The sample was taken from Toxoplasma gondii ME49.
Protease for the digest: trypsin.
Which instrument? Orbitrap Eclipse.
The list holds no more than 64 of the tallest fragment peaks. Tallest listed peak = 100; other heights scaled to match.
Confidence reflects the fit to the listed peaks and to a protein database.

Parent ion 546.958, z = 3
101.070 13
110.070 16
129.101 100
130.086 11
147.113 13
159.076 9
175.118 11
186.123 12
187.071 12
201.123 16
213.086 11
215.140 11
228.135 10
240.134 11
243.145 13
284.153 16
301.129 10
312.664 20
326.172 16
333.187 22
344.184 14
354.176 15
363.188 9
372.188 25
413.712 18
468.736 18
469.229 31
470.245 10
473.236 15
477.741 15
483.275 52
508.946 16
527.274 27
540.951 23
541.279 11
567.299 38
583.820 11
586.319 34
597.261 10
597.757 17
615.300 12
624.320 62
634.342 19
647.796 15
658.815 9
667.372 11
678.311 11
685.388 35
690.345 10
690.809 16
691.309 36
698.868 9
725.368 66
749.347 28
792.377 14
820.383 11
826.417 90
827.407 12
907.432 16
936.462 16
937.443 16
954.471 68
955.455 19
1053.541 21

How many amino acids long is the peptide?
The peptide has 16 residues.

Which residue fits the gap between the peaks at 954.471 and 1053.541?
The gap comes to 99.070. The residue that fits is valine (V), residue mass 99.068.

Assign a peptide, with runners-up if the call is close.
GGKETLVQTTGPHGTR
Confidence in the match: 99%
Runners-up: none close

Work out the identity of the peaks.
{"101.070": "Imm-Q", "110.070": "Imm-H", "159.076": "internal TG", "175.118": "y1", "186.123": "internal GK", "215.140": "internal TL", "228.135": "internal VQ", "243.145": "b3", "284.153": "y5²⁺", "312.664": "y6²⁺", "326.172": "internal ETL-H2O", "333.187": "y3", "344.184": "internal ETL", "354.176": "b4-H2O", "363.188": "y7²⁺", "372.188": "b4", "413.712": "y8²⁺", "468.736": "y9-H2O²⁺", "469.229": "y9-NH3²⁺", "470.245": "y4", "473.236": "b5", "477.741": "y9²⁺", "508.946": "y14³⁺", "527.274": "y10²⁺", "540.951": "precursor-H2O³⁺", "541.279": "precursor-NH3³⁺", "567.299": "y5", "583.820": "y11²⁺", "586.319": "b6", "624.320": "y6", "634.342": "y12²⁺", "667.372": "b7-H2O", "685.388": "b7", "690.345": "y13-NH3²⁺", "698.868": "y13²⁺", "725.368": "y7", "826.417": "y8", "936.462": "y9-H2O", "937.443": "y9-NH3", "954.471": "y9", "1053.541": "y10"}